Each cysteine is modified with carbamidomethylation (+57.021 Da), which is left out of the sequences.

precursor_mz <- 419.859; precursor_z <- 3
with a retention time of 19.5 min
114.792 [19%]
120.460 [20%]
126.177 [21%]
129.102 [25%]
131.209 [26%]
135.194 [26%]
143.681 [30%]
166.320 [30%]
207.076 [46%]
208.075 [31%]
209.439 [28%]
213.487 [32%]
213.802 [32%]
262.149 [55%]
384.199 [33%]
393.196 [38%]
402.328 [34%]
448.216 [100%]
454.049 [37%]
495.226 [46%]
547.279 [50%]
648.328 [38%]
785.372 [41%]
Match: NGPGM[Oxidation]HTVGESR
ID confidence: 0.99
Modifications: oxidation on M5
Chemical formula: C49H80N18O19S
Theoretical neutral mass: 1256.5568 Da
Share of listed intensity explained: 39%
Bond coverage: 6 of 11
Precursor neutral mass: 1256.555 Da
Fragment matches: 262.149 (y2+); 393.196 (y7++); 448.216 (y4+); 495.226 (y9++); 547.279 (y5+); 648.328 (y6+)

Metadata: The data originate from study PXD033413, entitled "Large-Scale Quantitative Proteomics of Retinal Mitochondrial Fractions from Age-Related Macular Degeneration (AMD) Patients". Species: Homo sapiens. The sample: material: retinal pigment epithelium, organelle-enriched fraction; clinical group: no AMD (Minnesota Grading System stage 1). enzyme=trypsin. Run on Orbitrap Fusion Lumos.